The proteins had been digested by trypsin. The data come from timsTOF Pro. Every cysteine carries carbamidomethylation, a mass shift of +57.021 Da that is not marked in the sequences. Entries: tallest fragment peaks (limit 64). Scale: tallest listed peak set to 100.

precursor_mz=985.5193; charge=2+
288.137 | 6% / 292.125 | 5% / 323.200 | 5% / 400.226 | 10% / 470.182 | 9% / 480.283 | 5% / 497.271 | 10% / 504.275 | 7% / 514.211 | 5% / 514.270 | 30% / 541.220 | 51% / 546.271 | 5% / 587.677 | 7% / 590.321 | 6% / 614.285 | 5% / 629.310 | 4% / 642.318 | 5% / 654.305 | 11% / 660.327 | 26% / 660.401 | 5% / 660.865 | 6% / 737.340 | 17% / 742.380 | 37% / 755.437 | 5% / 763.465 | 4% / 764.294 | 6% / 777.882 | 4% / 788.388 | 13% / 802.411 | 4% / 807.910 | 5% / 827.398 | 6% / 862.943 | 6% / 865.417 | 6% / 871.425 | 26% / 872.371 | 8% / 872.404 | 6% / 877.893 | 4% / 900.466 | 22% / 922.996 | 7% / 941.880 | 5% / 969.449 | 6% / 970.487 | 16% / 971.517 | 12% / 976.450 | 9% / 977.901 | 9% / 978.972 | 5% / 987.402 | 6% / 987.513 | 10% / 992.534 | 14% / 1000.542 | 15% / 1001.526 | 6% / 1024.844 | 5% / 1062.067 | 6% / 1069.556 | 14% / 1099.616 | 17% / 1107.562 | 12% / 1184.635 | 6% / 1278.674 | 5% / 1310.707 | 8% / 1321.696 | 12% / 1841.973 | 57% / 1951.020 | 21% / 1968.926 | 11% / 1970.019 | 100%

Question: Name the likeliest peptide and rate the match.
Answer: GAPISAYQIVVEEVNPQR
Estimated confidence: 99%

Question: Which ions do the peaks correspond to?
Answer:
* 400.226 = y(3)
* 514.270 = y(4)
* 742.380 = y(6)
* 871.425 = y(7)
* 970.487 = y(8)
* 1069.556 = y(9)
* 1310.707 = y(11)
* 1841.973 = y(16)
* 497.271 = b(6)
* 660.327 = b(7)
* 788.388 = b(8)
* 1000.542 = b(10)
* 1099.616 = b(11)
* 807.910 = y(14)-NH3²⁺
* 642.318 = b(7)-H2O
* 1970.019 = precursor

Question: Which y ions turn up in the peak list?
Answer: y3, y4, y6, y7, y8, y9, y11 and y16.

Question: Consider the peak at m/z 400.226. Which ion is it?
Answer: m/z 400.226 corresponds to y(3), i.e. the last 3 residues (PQR), charge 1+.

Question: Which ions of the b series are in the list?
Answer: b6, b7, b8, b10 and b11.

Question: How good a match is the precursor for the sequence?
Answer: The calculated m/z equals 985.5207; accordingly, the error equals -1.4 ppm.